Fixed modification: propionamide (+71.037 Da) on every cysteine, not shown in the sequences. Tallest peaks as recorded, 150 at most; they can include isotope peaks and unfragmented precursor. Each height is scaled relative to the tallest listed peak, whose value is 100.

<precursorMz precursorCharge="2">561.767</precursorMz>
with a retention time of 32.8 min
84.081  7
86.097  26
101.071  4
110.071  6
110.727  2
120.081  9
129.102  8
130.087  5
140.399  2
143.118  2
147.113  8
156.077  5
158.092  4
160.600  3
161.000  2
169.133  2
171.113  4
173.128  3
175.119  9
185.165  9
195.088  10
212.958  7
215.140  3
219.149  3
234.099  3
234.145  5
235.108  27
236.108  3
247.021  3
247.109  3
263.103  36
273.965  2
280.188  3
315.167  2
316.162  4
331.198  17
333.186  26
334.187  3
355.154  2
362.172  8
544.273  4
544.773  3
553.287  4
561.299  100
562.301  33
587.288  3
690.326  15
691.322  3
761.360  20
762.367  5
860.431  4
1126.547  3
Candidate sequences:
1. DFVAGGACPSK (very high)
Mods: only the fixed ones | Chemical formula: C48H75N13O16S | Calculated monoisotopic mass: 1121.5175 Da | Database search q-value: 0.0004 | From protein: Retinol dehydrogenase 13 (RDH13, A0AAA9SGR5) | Protein positions: 23-33 | Protein's organism: Bos taurus | Precursor neutral mass: 1121.519 Da | Stretches of unproven order: D1-F2, G5-C8
Identified fragments: 84.081 [imm(K-NH3)], 120.081 [imm(F)], 129.102 [y1-H2O], 130.087 [y1-NH3], 143.118 [VA-CO internal], 147.113 [y1], 171.113 [VA internal], 234.145 [y2], 235.108 [a2], 236.108 [a2 isotope], 263.103 [b2], 331.198 [y3], 362.172 [b3], 690.326 [y7], 761.360 [y8], 762.367 [y8 isotope], 860.431 [y9]

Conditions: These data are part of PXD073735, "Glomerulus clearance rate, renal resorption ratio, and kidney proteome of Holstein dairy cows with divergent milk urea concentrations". Species sampled: Bos taurus. Recorded for this sample: strain: German Holstein; material: kidney cortex and medulla; medium: total mixed ration, 15% crude protein. Proteolysis: trypsin. The spectra were recorded on Q Exactive HF.